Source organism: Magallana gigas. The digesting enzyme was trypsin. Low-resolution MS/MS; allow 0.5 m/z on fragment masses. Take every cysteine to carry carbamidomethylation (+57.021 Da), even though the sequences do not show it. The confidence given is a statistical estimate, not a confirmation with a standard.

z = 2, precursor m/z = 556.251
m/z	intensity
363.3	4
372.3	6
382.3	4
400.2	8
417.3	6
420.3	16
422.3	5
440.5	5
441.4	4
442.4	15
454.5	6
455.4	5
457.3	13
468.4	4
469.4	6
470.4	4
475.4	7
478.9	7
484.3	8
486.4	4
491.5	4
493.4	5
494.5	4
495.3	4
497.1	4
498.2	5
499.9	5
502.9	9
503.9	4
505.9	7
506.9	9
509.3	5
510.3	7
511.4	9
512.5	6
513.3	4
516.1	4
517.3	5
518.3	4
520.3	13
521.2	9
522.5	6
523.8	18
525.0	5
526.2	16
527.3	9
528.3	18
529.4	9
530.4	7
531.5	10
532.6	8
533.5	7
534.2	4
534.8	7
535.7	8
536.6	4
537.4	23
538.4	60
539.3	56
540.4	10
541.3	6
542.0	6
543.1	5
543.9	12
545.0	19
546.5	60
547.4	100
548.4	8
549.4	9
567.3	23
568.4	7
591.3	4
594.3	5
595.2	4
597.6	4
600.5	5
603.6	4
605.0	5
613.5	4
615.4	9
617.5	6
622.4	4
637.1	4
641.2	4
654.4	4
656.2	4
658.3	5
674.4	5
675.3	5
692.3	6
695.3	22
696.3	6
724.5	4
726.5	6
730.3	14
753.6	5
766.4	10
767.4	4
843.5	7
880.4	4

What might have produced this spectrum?
SGSNAQFGGMR
Confidence: very strong

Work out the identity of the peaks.
y3 363.3
y4 420.3
b6 545.0
precursor-H2O 2+ 547.4
y5 567.3
y5 iso1 568.4
b7 692.3
y6 695.3
y6 iso1 696.3
y7 766.4
y7 iso1 767.4
y8 880.4

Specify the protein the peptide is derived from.
Glycogen synthase kinase-3 beta (CGI_10018859, K1QVX4), residues 16 to 26.

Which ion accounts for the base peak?
m/z 547.4 represents precursor-H2O 2+, namely the whole peptide after loss of water.

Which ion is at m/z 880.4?
mz=880.4; ion=y8; description=the last 8 residues (NAQFGGMR), charge 1+

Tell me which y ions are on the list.
y3, y4, y5, y6, y7 and y8.